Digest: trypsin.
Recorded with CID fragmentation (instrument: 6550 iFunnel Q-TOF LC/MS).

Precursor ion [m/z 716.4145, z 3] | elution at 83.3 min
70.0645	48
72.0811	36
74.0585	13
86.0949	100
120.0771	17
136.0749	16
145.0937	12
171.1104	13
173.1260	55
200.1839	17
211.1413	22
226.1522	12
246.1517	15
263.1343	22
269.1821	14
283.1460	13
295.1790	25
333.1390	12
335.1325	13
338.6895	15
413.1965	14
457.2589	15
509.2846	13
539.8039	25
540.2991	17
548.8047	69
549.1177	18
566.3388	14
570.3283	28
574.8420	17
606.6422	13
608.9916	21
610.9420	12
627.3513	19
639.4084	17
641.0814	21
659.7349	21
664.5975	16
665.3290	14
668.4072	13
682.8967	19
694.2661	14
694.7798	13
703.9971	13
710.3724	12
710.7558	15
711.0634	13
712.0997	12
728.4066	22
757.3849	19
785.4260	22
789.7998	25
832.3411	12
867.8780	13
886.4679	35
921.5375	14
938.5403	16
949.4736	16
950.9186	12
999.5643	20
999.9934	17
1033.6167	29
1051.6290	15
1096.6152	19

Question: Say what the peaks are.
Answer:
y2 +AR	246.15
y4 +NP	457.26
y5 +I	570.33
y6 +G	627.35
y7 +T	728.41
y8 +G	785.43
y9 +T	886.47
y10 +I	999.56
y11 +P	1096.62
y11(2+)	548.80
b2 +AV	171.11
b9	938.54
b10 +I	1051.63
b11(2+) +P	574.84
y11-18(2+)	539.80
y11-17(2+)	540.30
b10-18	1033.62
internal-IP	211.14
Imm-P	70.06
Imm-V	72.08
Imm-T	74.06
Imm-L/I	86.09

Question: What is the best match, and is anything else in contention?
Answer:
#1 AVFVVHLATIPITGTGINPAR 99%

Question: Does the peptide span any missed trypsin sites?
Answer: No missed cleavages.